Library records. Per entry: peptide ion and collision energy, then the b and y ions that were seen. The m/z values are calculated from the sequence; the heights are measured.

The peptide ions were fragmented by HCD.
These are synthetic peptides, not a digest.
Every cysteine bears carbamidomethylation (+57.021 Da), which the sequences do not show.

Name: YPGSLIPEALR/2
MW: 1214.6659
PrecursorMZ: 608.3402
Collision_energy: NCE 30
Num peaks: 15
175.119 4 y1
261.123 9 b2
318.145 4 b3
359.240 5 y3
405.177 5 b4
488.283 2 y4
518.261 6 b5
526.809 46 y10^2
585.336 100 y5
631.345 6 b6
698.420 28 y6
811.504 15 y7
898.536 13 y8
955.557 50 y9
1052.610 9 y10

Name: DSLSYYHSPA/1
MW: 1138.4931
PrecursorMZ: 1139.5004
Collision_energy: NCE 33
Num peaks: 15
187.108 27 y2
203.066 11 b2
274.140 25 y3
316.150 18 b3
403.182 47 b4
411.199 67 y4
566.246 23 b5
574.262 14 y5
729.309 30 b6
737.325 5 y6
824.357 4 y7
866.368 100 b7
953.400 94 b8
1024.473 2 y9
1050.453 4 b9

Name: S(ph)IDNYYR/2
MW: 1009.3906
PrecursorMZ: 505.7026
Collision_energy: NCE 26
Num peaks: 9
175.119 7 y1
281.090 3 b2
338.182 15 y2
365.661 1 y5^2
396.117 1 b3
501.246 16 y3
615.289 40 y4
730.315 100 y5
843.400 10 y6

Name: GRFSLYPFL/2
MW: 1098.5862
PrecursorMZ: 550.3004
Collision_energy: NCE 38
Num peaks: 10
132.102 11 y1
214.130 4 b2
279.170 20 y2
361.198 1 b3
376.223 15 y3
448.230 8 b4
561.314 48 b5
724.378 100 b6
821.430 2 b7
968.499 4 b8

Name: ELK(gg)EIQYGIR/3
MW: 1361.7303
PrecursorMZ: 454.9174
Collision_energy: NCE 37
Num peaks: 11
175.119 35 y1
243.140 2 b3^2
254.648 1 y4^2
288.203 6 y2
345.224 58 y3
485.272 14 b3
508.288 100 y4
614.314 3 b4
636.346 33 y5
749.430 8 y6
878.473 6 y7